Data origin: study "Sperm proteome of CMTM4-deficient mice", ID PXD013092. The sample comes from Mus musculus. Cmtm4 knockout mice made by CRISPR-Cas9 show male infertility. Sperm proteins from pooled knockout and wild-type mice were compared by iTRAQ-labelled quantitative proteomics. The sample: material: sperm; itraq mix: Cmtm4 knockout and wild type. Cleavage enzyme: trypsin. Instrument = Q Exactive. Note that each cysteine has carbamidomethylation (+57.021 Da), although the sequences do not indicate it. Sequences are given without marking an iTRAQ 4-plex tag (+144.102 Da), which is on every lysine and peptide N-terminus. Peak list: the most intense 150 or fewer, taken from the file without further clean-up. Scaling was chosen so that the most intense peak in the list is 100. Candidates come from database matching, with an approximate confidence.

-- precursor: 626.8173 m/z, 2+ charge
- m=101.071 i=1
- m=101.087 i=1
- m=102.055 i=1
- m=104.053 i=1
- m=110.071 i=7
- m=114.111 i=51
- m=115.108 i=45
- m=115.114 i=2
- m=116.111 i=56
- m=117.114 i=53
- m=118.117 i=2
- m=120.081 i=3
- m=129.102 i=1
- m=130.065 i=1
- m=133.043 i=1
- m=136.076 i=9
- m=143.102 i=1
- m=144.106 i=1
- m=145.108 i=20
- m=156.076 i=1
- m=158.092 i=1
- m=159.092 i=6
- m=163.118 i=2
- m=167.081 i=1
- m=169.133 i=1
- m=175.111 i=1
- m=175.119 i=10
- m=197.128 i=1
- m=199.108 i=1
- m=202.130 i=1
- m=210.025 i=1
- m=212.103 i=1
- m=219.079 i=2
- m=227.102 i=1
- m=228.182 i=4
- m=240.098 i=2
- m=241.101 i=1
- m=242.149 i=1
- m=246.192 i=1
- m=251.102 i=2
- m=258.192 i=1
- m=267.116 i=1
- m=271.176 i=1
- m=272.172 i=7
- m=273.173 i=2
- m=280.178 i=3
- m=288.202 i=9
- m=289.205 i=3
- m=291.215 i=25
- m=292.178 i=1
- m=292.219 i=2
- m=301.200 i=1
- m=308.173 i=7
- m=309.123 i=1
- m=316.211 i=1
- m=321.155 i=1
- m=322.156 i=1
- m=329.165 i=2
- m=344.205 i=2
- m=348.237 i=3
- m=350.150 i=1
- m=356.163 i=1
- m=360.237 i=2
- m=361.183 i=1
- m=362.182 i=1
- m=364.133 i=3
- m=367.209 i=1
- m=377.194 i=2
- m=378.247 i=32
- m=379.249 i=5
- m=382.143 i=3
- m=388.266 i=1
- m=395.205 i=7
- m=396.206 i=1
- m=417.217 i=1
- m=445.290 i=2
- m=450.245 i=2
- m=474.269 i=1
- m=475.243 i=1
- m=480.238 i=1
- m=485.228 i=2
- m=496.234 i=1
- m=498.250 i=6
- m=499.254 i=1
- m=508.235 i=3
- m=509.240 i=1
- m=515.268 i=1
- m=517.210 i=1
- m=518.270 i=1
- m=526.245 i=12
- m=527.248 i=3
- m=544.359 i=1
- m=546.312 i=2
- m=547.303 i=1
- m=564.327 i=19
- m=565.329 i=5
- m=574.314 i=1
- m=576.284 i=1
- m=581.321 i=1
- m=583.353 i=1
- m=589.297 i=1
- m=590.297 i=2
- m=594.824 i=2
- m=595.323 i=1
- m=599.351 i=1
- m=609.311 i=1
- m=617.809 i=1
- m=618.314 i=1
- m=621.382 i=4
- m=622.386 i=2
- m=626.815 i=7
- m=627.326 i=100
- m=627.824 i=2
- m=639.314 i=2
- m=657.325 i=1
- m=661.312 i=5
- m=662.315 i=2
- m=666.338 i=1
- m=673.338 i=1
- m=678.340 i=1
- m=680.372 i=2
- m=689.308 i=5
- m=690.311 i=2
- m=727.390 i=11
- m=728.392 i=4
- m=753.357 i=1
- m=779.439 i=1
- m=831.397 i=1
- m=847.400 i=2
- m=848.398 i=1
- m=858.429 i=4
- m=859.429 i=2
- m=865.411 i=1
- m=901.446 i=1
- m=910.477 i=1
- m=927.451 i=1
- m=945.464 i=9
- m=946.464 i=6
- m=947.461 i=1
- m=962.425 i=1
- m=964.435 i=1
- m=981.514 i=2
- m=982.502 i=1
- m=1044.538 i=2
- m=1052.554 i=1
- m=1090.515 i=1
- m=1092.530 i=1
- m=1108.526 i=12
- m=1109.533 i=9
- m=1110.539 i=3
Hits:
#1 YSMYWSK (very strong, 99%)
Intensity explained: 62% | Protein: Cilia- and flagella-associated protein 91 (Cfap91, Q8BRC6) | Residues: 85-91 | Species: Mus musculus
Fragment assignments: 104.053 (immonium M), 114.111 (tag reporter), 115.108 (tag reporter), 115.114 (tag reporter), 116.111 (tag reporter), 117.114 (tag reporter), 118.117 (tag reporter M+1), 136.076 (immonium Y), 145.108 (intact tag), 159.092 (immonium W), 219.079 (internal SM), 280.178 (a1), 291.215 (y1), 292.219 (y1 M+1), 308.173 (b1), 322.156 (internal YW-CO), 350.150 (internal YW), 360.237 (y2-H2O), 364.133 (internal SMY-H2O), 367.209 (a2), 377.194 (b2-H2O), 378.247 (y2), 379.249 (y2 M+1), 382.143 (internal SMY), 395.205 (b2), 396.206 (b2 M+1), 498.250 (a3), 499.254 (a3 M+1), 508.235 (b3-H2O), 509.240 (b3-H2O M+1), 526.245 (b3), 527.248 (b3 M+1), 546.312 (y3-H2O), 547.303 (y3-NH3), 564.327 (y3), 565.329 (y3 M+1), 617.809 (parent-H2O^2+), 618.314 (parent-H2O^2+ M+1), 626.815 (parent^2+), 661.312 (a4), 662.315 (a4 M+1), 689.308 (b4), 690.311 (b4 M+1), 727.390 (y4), 728.392 (y4 M+1), 858.429 (y5), 859.429 (y5 M+1), 927.451 (y6-H2O), 945.464 (y6), 946.464 (y6 M+1), 947.461 (y6 M+2), 962.425 (b6)